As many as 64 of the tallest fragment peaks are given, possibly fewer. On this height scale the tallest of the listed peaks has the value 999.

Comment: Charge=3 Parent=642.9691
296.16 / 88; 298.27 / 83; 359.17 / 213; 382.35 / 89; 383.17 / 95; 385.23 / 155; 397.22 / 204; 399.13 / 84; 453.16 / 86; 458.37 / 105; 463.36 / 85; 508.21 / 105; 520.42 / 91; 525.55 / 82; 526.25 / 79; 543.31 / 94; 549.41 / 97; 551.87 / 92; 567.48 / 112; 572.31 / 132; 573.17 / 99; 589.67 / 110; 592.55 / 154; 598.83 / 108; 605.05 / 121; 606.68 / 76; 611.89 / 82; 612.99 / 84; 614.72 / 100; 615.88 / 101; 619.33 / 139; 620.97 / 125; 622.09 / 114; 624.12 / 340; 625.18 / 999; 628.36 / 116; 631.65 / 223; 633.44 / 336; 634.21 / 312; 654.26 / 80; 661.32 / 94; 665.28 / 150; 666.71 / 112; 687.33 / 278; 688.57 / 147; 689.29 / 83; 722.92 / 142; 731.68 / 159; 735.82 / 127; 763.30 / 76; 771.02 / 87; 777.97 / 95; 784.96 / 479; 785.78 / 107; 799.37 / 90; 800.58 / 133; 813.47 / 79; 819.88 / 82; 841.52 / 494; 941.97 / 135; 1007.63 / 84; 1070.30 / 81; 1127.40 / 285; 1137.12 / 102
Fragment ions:
359.17  y3
458.37  y4
572.31  y5
687.33  y6
665.28  b6
1070.30  b9
1127.40  b10
620.97  b11²⁺
784.96  b14²⁺
841.52  b15²⁺
611.89  b11-H2O²⁺
Top hit: ASM[Oxidation]DMIFEEGLDNVIAR, probability 45%; ASMDM[Oxidation]IFEEGLDNVIAR, probability 45%
These differ only in where the modification sits.
Source protein: alanine--glyoxylate transaminase (KP509_09G093100, A0A8T2U6I7)
Organism: Ceratopteris richardii

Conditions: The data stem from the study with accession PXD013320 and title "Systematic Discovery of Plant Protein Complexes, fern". The sample comes from Ceratopteris richardii. The sample: run type: fraction series; material: frond extract; extract: native extract, size exclusion chromatography. Enzyme used for proteolysis: trypsin. Recorded on Orbitrap Fusion. The fragment scans are low resolution (about ±0.5 m/z).